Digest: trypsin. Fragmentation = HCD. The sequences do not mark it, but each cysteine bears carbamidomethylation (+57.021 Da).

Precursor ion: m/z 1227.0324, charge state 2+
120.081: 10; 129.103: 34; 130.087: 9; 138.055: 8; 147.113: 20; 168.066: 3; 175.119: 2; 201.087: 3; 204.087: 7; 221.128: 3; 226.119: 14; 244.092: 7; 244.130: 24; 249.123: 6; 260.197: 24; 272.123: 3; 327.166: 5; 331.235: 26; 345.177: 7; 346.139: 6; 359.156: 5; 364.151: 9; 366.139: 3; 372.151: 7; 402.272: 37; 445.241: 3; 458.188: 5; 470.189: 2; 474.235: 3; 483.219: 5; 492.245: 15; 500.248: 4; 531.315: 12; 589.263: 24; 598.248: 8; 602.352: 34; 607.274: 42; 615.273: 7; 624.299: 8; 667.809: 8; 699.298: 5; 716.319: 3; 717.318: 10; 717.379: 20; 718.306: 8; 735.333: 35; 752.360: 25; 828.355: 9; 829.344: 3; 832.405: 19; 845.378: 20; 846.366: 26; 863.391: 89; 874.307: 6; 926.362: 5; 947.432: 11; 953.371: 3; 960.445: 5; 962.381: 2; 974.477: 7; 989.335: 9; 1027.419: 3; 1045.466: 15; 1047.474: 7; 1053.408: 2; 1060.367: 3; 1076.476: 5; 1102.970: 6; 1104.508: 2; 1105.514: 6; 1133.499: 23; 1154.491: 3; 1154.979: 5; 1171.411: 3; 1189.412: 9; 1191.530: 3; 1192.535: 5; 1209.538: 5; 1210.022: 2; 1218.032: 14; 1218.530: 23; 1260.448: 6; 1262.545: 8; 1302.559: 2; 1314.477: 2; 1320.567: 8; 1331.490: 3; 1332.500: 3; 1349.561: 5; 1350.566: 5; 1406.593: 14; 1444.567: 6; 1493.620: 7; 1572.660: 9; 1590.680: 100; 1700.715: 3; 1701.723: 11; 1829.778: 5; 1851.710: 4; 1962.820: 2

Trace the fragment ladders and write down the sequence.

The precursor appears at m/z 1227.0324 with charge 2+; its neutral mass is 2452.050 Da.

y series, read from the C-terminus, starting from water plus a proton (19.018):
y1 147.113: +128.095 = K
y2 260.197: +113.084 = L/I
y3 331.235: +71.038 = A
y4 402.272: +71.037 = A
y5 531.315: +129.043 = E
y6 602.352: +71.037 = A
y7 717.379: +115.027 = D
y8 832.405: +115.026 = D
y9 947.432: +115.027 = D
y10 1076.476: +129.044 = E
y11 1133.499: +57.023 = G
y12 1262.545: +129.046 = E
y13 1349.561: +87.016 = S
y14 1406.593: +57.032 = G
y15 1493.620: +87.027 = S
y16 1590.680: +97.060 = P
From the last y ion to the whole peptide (MH+): 862.38 = residues left unassigned

Starting from a proton (1.007), the b series reads from the N-terminus:
b2 249.123: +248.116 = possibly F + T (order not shown)
b3 364.151: +115.028 = D
b4 492.245: +128.094 = K
b5 607.274: +115.029 = D
b6 735.333: +128.059 = Q
b7 863.391: +128.058 = Q
b8 960.445: +97.054 = P
b9 1047.474: +87.029 = S
b10 1104.508: +57.034 = G
b11 1191.530: +87.022 = S
b12 1320.567: +129.037 = E
b(n) 1851.710: +531.143 = residues left unassigned

That gives <248.116>DKDQQPSGSEGEDDDAEAALK; these steps do not settle the rest. L stands for leucine or isoleucine, which have the same mass.

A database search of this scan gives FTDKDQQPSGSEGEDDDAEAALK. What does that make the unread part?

The gap of 248.116 is FT, calculated 248.116.
Calculated mass 2452.051 Da; observed 2452.050 Da.

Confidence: confident, 99%
Labelled peaks:
ion	m/z
y1	147.113
y2	260.197
y3	331.235
y4	402.272
y5	531.315
y6	602.352
y7	717.379
y8	832.405
y9	947.432
y10	1076.476
y11	1133.499
y12	1262.545
y13	1349.561
y14	1406.593
y15	1493.620
y16	1590.680
y20++	1045.466
y21++	1102.970
b2	249.123
b3	364.151
b4	492.245
b5	607.274
b6	735.333
b7	863.391
b8	960.445
b9	1047.474
b10	1104.508
b11	1191.530
b12	1320.567
b17	1851.710
b17++	926.362
y1-H2O	129.103
y1-NH3	130.087
y16-H2O	1572.660
y17-H2O	1700.715
y17-NH3	1701.723
y18-NH3	1829.778
b3-H2O	346.139
b4-H2O	474.235
b5-H2O	589.263
b6-H2O	717.318
b6-NH3	718.306
b7-H2O	845.378
b7-NH3	846.366
b12-H2O	1302.559
b18-NH3++	953.371
b20-NH3++	1053.408
a2	221.128
precursor-H2O++	1218.032
precursor-NH3++	1218.530
int. AE	201.087
int. QP	226.119
int. DQ	244.092
int. DK	244.130
int. AEA	272.123
int. TDK-H2O	327.166
int. TDK	345.177
int. DKD	359.156
int. DQQ	372.151
int. PSGSE	458.188
int. KDQQ	500.248
immonium F	120.081
y13 M+1	1350.566